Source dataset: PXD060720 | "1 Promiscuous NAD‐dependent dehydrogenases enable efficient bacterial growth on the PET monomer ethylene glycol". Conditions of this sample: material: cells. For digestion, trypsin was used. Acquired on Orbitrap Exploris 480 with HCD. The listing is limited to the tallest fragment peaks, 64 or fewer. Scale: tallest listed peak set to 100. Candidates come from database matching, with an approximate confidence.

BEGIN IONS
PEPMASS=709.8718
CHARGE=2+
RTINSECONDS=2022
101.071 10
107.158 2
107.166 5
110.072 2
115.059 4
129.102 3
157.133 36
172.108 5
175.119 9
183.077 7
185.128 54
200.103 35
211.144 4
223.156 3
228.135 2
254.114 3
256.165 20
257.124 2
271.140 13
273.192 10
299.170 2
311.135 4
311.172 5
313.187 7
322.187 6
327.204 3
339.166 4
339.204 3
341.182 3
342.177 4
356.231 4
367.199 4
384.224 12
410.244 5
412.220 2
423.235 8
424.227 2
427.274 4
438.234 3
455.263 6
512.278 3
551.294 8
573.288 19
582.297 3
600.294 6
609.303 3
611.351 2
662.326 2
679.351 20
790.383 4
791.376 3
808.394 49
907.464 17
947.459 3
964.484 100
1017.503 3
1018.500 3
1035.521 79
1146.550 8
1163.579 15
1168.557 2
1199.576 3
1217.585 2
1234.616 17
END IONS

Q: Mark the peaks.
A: 101.071 -> immonium Q | 157.133 -> a2 | 172.108 -> int. AQ-CO | 175.119 -> y1 | 185.128 -> b2 | 200.103 -> int. AQ | 228.135 -> int. AGV | 256.165 -> b3 | 257.124 -> int. QQ | 271.140 -> int. AQA | 313.187 -> int. LAQ | 322.187 -> y2 | 356.231 -> a4 | 367.199 -> b4-NH3 | 384.224 -> b4 | 423.235 -> y3 | 438.234 -> b5-NH3 | 455.263 -> b5 | 512.278 -> b6 | 551.294 -> y4 | 573.288 -> y10-H2O 2+ | 582.297 -> y10 2+ | 609.303 -> y11-NH3 2+ | 611.351 -> b7 | 662.326 -> y5-NH3 | 679.351 -> y5 | 790.383 -> y6-H2O | 808.394 -> y6 | 907.464 -> y7 | 947.459 -> y8-NH3 | 964.484 -> y8 | 1017.503 -> y9-H2O | 1018.500 -> y9-NH3 | 1035.521 -> y9 | 1146.550 -> y10-NH3 | 1163.579 -> y10 | 1217.585 -> y11-NH3 | 1234.616 -> y11

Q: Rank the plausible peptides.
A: ALAQAGVEQQTFR (very strong, 99%)

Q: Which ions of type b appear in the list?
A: b2, b3, b4, b5, b6 and b7.